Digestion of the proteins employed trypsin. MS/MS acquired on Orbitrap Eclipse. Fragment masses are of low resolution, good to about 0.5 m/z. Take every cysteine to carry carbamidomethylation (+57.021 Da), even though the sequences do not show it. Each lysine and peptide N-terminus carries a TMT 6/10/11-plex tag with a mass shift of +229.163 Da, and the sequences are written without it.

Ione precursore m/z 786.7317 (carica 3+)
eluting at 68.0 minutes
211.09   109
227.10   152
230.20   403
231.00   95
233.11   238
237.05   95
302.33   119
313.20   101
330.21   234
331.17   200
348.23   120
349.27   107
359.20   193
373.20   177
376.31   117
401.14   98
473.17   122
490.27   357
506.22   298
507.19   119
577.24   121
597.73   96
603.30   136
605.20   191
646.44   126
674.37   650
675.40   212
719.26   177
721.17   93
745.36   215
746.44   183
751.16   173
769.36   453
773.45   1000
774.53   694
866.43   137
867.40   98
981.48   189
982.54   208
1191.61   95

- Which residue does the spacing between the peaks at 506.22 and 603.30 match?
  Spacing 97.08 -> proline (P), residue mass 97.05.

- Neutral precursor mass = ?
  The calculation (m/z − 1.00728) × 3 returns 2357.173 Da.

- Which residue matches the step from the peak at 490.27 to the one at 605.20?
  The difference is 114.93, which corresponds to aspartate (D), residue mass 115.03.

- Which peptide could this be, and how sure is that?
    EFPAVPYSAWDFNDNK [0.99]

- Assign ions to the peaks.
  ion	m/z
b5+	773.45
b4+	674.37
y2+	490.27
b2+	506.22
b4+ 13C	675.40
b1+	359.20
y3+	605.20
y6+	981.48
y4+	719.26
y5+	866.43
b3+	603.30
y2-NH3+	473.17
b2+ 13C	507.19
b3++	302.33
y1+	376.31
y5+ 13C	867.40
b9+	1191.61

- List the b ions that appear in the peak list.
  b1, b2, b3, b4, b5 and b9.

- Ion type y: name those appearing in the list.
  y1, y2, y3, y4, y5 and y6.

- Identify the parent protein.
  Pancreatic alpha-amylase 2a5 (Amy2a5, P00688), residues 140 to 155; number of other genes with the same peptide: 3.

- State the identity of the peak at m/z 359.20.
  The signal at m/z 359.20 is annotated b1+: the first residue (E), charge 1+.